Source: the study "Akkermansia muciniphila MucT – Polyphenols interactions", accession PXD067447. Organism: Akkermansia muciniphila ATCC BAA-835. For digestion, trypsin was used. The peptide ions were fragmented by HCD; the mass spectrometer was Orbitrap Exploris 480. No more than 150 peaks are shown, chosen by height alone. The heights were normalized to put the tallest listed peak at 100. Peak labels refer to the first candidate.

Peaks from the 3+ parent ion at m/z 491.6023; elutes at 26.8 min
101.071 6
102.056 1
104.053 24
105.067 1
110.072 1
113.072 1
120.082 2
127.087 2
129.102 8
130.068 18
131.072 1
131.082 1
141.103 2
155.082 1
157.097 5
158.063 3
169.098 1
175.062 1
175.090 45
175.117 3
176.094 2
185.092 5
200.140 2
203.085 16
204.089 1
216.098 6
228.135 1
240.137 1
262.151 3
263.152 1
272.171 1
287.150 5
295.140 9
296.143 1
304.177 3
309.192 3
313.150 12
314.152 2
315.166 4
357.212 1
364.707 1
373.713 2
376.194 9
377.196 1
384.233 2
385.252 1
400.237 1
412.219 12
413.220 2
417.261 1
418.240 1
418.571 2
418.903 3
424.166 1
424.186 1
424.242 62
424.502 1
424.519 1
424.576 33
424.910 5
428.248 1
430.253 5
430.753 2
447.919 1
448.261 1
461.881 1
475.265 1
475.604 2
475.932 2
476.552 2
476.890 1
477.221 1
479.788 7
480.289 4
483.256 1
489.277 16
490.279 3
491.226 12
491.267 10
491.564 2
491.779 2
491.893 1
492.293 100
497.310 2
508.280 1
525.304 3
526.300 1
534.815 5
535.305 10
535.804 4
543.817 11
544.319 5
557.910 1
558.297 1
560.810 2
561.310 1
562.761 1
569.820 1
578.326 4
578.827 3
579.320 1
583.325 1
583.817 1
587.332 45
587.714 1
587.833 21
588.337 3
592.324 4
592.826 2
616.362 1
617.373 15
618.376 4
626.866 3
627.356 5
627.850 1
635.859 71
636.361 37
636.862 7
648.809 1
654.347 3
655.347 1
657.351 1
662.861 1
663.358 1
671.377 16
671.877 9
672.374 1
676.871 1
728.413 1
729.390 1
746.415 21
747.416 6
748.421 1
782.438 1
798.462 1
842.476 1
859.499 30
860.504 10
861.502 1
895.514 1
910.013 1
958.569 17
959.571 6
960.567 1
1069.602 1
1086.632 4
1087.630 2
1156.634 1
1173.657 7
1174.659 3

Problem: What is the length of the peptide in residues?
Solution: Length: 13 residues.

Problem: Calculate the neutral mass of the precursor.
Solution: 1471.785 Da, the result of (m/z minus 1.00728) times 3.

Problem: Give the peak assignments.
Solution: 101.071 is immonium Q | 102.056 is immonium E | 104.053 is immonium M | 141.103 is internal AP-CO | 157.097 is internal PS-CO | 169.098 is internal AP | 175.090 is a2 | 175.117 is y1 | 176.094 is a2 isotope | 185.092 is internal PS | 200.140 is internal QV-CO | 203.085 is b2 | 204.089 is b2 isotope | 216.098 is internal SQ | 228.135 is internal QV | 262.151 is y2 | 263.152 is y2 isotope | 295.140 is internal PSQ-H2O | 296.143 is internal PSQ-H2O isotope | 309.192 is y5^2 | 313.150 is internal PSQ | 314.152 is internal PSQ isotope | 315.166 is internal SQV | 364.707 is y6-H2O^2 | 373.713 is y6^2 | 376.194 is y3 | 377.196 is y3 isotope | 412.219 is internal PSQV | 413.220 is internal PSQV isotope | 424.242 is y11^3 | 424.576 is y11^3 isotope | 424.910 is y11^3 2nd isotope | 428.248 is internal SQVL | 430.253 is y7^2 | 430.753 is y7^2 isotope | 447.919 is y12^3 | 479.788 is y8^2 | 480.289 is y8^2 isotope | 489.277 is y4 | 490.279 is y4 isotope | 525.304 is internal PSQVL | 534.815 is y9-H2O^2 | 535.305 is y9-NH3^2 | 535.804 is y9-NH3^2 isotope | 543.817 is y9^2 | 544.319 is y9^2 isotope | 578.326 is y10-H2O^2 | 578.827 is y10-H2O^2 isotope | 587.332 is y10^2 | 587.833 is y10^2 isotope | 588.337 is y10^2 2nd isotope | 617.373 is y5 | 618.376 is y5 isotope | 635.859 is y11^2 | 636.361 is y11^2 isotope | 636.862 is y11^2 2nd isotope | 654.347 is internal PSQVLE | 655.347 is internal PSQVLE isotope | 662.861 is y12-NH3^2 | 663.358 is y12-NH3^2 isotope | 671.377 is y12^2 | 671.877 is y12^2 isotope | 672.374 is y12^2 2nd isotope | 729.390 is y6-NH3 | 746.415 is y6 | 747.416 is y6 isotope | 748.421 is y6 2nd isotope | 842.476 is y7-NH3 | 859.499 is y7 | 860.504 is y7 isotope | 861.502 is y7 2nd isotope | 958.569 is y8 | 959.571 is y8 isotope | 960.567 is y8 2nd isotope | 1069.602 is y9-NH3 | 1086.632 is y9 | 1087.630 is y9 isotope | 1156.634 is y10-NH3 | 1173.657 is y10 | 1174.659 is y10 isotope

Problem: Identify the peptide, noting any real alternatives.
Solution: MAPSQVLEKLNSR [high]